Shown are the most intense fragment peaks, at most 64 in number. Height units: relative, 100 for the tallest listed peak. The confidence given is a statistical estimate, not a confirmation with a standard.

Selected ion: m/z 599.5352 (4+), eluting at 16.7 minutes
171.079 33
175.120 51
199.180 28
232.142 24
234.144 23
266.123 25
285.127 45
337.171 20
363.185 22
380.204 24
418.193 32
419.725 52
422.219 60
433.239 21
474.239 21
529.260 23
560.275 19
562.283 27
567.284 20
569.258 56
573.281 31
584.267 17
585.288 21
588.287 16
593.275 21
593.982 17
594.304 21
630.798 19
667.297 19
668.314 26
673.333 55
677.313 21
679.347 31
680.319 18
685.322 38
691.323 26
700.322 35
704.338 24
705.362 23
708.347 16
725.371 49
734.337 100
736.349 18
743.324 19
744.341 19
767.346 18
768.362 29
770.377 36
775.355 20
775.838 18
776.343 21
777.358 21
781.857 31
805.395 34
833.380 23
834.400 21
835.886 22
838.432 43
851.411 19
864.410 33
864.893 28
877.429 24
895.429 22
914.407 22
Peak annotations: no ion series assigned
Proposed peptides: not identified

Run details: Organism(s): Homo sapiens. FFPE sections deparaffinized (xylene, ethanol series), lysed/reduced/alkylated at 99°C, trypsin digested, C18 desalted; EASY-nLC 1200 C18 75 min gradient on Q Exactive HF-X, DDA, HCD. The sample: material: kidney biopsy, formalin-fixed paraffin-embedded; clinical group: focal segmental glomerulosclerosis (children). The digesting enzyme was trypsin. The fragmentation method was HCD.